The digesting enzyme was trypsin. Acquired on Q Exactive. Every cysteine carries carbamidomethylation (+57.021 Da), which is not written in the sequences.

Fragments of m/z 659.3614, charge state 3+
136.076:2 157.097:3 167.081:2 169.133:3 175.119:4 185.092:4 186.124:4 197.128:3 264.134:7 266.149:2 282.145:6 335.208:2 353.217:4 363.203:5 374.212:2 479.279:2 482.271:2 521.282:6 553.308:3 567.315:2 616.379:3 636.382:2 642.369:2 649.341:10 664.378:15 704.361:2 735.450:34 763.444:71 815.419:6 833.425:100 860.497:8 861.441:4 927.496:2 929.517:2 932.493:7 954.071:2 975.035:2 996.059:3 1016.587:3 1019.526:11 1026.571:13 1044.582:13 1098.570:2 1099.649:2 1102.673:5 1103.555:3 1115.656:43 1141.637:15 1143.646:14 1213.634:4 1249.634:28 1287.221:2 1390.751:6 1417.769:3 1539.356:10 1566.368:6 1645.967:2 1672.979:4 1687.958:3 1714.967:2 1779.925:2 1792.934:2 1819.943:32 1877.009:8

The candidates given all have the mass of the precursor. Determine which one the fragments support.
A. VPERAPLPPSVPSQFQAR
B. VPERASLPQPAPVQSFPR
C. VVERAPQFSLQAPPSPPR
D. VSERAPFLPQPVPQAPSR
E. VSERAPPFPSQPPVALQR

A, namely VPERAPLPPSVPSQFQAR. In terms of matched b and y ions, the counts are 17 for A, 6 for B, 4 for C, 2 for D and 2 for E.

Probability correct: 0.99
Peak assignments: y1+ = 175.119; y3+ = 374.212; y4+ = 521.282; y5+ = 649.341; y7+ = 833.425; y8+ = 932.493; y9+ = 1019.526; y11+ = 1213.634; y17+ = 1877.009; b2+ = 197.128; b4+ = 482.271; b5+ = 553.308; b7+ = 763.444; b8+ = 860.497; b9++ = 479.279; b10+ = 1044.582; b11+ = 1143.646; y7-H2O+ = 815.419; y10-H2O+ = 1098.570; b10-H2O+ = 1026.571; a2+ = 169.133; a7+ = 735.450; a10+ = 1016.587; a11+ = 1115.656; int PS-CO = 157.097; int PS-H2O = 167.081; int PS = 185.092; int PPS-H2O = 264.134; int PPS = 282.145; int PERAPL = 664.378